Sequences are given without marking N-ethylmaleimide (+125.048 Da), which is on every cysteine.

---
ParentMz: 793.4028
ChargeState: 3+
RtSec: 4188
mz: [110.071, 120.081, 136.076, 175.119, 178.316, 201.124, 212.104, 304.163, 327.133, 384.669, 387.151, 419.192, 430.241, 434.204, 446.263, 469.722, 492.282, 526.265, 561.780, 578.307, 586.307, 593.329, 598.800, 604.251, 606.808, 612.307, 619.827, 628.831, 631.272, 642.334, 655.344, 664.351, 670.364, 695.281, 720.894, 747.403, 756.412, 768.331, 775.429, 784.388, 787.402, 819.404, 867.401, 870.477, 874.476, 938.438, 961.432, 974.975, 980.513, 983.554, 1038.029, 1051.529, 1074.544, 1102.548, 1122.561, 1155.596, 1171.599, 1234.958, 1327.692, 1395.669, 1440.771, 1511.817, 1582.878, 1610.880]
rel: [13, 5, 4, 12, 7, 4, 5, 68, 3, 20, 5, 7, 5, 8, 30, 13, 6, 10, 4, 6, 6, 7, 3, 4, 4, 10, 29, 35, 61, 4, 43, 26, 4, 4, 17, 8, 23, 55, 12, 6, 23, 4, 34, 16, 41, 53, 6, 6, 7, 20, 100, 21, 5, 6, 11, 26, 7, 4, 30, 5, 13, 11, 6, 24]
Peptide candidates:
  ATTRPETLLGDTAIAVHPDDER (99%)
Modified residues: none
Theoretical neutral mass: 2377.1874 Da
Peptide ends: one end was not made by the enzyme
Order taken from the database: A1-R4, P5-L8, G10-D11, P18-D19
Ion assignments:
imm(H): 110.07
y1: 175.12
y2: 304.16
y6^2+: 384.67
y3: 419.19
b4: 430.24
y7^2+: 434.20
y8^2+: 469.72
b9^2+: 492.28
y9^2+: 526.27
y10^2+: 561.78
b11^2+: 578.31
y11^2+: 612.31
b12-H2O^2+: 619.83
b12^2+: 628.83
y5: 631.27
b13-H2O^2+: 655.34
b13^2+: 664.35
b14^2+: 720.89
b15-H2O^2+: 747.40
b15^2+: 756.41
y6: 768.33
prec-H2O^3+: 787.40
y7: 867.40
b8: 870.48
b17^2+: 874.48
y8: 938.44
b19^2+: 980.51
b9: 983.55
b20^2+: 1038.03
y9: 1051.53
b21^2+: 1102.55
y10: 1122.56
b11: 1155.60
b13: 1327.69
y13: 1395.67
b14: 1440.77
b15: 1511.82
a16: 1582.88
b16: 1610.88

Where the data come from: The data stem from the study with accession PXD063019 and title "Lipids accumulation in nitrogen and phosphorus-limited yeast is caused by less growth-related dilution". The study covers Yarrowia lipolytica and Rhodotorula toruloides. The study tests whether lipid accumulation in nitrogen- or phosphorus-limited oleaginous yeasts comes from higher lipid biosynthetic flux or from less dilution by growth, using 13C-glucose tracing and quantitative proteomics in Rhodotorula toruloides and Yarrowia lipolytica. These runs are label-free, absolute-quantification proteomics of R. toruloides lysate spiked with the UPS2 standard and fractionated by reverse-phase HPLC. Proteins were cut into peptides with trypsin. Fragmented by HCD.